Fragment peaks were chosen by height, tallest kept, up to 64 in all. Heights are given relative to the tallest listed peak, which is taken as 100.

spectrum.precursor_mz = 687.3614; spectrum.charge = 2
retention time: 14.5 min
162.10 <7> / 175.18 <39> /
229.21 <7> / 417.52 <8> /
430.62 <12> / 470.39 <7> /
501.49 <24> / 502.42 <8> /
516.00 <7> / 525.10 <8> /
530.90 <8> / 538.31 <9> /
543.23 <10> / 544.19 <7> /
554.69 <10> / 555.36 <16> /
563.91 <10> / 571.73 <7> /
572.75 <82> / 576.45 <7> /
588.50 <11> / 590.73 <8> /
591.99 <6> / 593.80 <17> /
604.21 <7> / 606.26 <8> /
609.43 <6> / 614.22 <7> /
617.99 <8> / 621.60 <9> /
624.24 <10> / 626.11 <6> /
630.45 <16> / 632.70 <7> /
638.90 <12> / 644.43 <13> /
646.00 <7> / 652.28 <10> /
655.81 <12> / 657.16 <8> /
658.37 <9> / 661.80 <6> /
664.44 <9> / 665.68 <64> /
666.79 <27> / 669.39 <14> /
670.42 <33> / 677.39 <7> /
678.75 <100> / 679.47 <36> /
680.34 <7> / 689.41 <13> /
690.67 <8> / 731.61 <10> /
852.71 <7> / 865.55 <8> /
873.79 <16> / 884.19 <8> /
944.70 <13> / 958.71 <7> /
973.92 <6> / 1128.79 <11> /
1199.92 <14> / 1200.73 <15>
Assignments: 175.18: y1 | 430.62: y4 | 501.49: y5 | 630.45: y6 | 731.61: y7 | 572.75: y10^2 | 873.79: b7 | 944.70: b8 | 1128.79: b10 | 1199.92: b11 | 229.21: y2-17 | 470.39: b4-17 | 678.75: precursor-18^2 | 502.42: y5+i
Sequence: TEQQRTEALAAR
Confidence: 0.98
Not ruled out: -
PTMs: none; Precursor mass error: +1.7 ppm; Bonds covered: 7 of 11; Protein: Cytochrome o ubiquinol oxidase subunit I (cyoB, A0A1S1PAY9); Residues: 655-666; Species: Methylorubrum extorquens

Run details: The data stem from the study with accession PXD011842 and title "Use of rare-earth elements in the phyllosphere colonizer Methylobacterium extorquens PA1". The sample is from Methylorubrum extorquens PA1. The digestion used trypsin. Data were collected with HCD fragmentation on Orbitrap Fusion. Fragment masses are of low resolution, good to about 0.5 m/z.